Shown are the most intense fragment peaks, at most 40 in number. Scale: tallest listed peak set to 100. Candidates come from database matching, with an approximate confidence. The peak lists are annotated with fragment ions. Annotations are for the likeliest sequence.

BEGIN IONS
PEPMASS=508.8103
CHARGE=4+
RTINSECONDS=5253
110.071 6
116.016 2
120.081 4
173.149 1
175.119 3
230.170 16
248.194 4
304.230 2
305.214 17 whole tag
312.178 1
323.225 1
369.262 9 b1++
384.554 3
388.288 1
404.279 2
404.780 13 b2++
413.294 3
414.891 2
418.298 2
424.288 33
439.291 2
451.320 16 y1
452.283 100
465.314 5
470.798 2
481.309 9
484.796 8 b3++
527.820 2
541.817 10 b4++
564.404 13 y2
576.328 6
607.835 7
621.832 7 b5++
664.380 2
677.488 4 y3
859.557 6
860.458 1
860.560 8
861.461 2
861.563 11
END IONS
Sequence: (+304.21)-K(+304.21)AC(+57.02)NC(+57.02)LLLK(+304.21) - 0.99
PTMs: a TMTpro tag on the N-terminus, a TMTpro tag on K1, carbamidomethylation on C3, carbamidomethylation on C5 and a TMTpro tag on K9 | Molecular formula: C71[13C]21H161N17[15N]6O22S2 | Monoisotopic mass: 2031.2155 Da | Precursor error: -1.7 ppm | Intensity explained: 28% | Measured neutral mass: 2031.212 Da | Stretches of unproven order: none

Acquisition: Organism: Homo sapiens. The digest was prepared with trypsin. Acquired on Orbitrap Exploris 480 with HCD.